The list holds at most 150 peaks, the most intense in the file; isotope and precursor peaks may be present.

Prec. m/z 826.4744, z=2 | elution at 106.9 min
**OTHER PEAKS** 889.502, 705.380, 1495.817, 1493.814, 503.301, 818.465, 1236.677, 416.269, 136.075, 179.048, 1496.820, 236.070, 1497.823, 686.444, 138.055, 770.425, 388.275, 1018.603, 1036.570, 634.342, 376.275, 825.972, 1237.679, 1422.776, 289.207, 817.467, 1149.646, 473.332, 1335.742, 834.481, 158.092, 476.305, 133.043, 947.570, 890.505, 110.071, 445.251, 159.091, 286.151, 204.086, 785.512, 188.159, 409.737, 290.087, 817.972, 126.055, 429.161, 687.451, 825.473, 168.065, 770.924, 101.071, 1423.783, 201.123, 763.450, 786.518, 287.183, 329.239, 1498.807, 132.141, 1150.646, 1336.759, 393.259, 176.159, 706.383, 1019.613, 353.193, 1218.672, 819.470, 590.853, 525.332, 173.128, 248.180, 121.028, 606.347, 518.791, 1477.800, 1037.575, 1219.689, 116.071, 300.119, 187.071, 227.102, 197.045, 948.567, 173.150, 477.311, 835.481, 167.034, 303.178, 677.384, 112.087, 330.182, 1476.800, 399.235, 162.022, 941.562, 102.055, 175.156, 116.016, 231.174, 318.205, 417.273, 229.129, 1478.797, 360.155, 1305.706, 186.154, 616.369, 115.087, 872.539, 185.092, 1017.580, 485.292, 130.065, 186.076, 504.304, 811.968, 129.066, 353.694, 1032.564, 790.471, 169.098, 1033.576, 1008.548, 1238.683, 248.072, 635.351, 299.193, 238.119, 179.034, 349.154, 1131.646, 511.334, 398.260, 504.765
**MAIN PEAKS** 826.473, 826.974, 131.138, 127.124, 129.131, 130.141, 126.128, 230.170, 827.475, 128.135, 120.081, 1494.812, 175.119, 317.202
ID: (tmt)-SVSMALAFLSLGAR (prob. 0.99)
Mods: a TMT 6/10/11-plex tag on the N-terminus
Calculated monoisotopic mass: 1650.9330 Da
Cleavages seen: 12 of 13
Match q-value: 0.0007
Cleavage: one end was not made by the enzyme
Peak assignments: 175.12 y1 | 303.18 y3 | 616.37 y6 | 763.45 y7 | 834.48 y8 | 947.57 y9 | 1018.60 y10 | 1335.74 y13 | 317.20 b1 | 416.27 b2 | 503.30 b3 | 634.34 b4 | 705.38 b5 | 818.47 b6 | 889.50 b7 | 1036.57 b8 | 1149.65 b9 | 1236.68 b10 | 158.09 y1-NH3 | 229.13 y2-NH3 | 286.15 y3-NH3 | 399.24 y4-NH3 | 398.26 b2-H2O | 485.29 b3-H2O | 1131.65 b9-H2O | 1218.67 b10-H2O | 289.21 a1 | 388.28 a2 | 606.35 a4 | 677.38 a5 | 790.47 a6 | 817.47 parent-H2O^2 | 826.47 parent^2 | 101.07 internal GA-CO | 129.07 internal GA | 173.13 internal LS-CO | 201.12 internal LS | 112.09 imm. R-NH3 | 120.08 imm. F | 230.17 cleaved tag | 126.13 reporter | 127.12 reporter | 128.14 reporter | 129.13 reporter | 130.14 reporter | 131.14 reporter | 132.14 reporter+i | 231.17 cleaved tag+i | 318.21 b1+i | 417.27 b2+i | 504.30 b3+i | 635.35 b4+i | 706.38 b5+i | 817.97 parent-H2O^2+i | 819.47 b6+i | 826.97 parent^2+i | 827.48 parent^2+2i | 835.48 y8+i | 890.51 b7+i | 948.57 y9+i | 1019.61 y10+i | 1037.58 b8+i | 1150.65 b9+i | 1237.68 b10+i | 1238.68 b10+2i

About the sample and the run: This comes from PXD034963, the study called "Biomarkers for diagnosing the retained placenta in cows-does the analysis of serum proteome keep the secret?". The sample under study is from Bos taurus. Cleaved with trypsin. MS used: Q Exactive.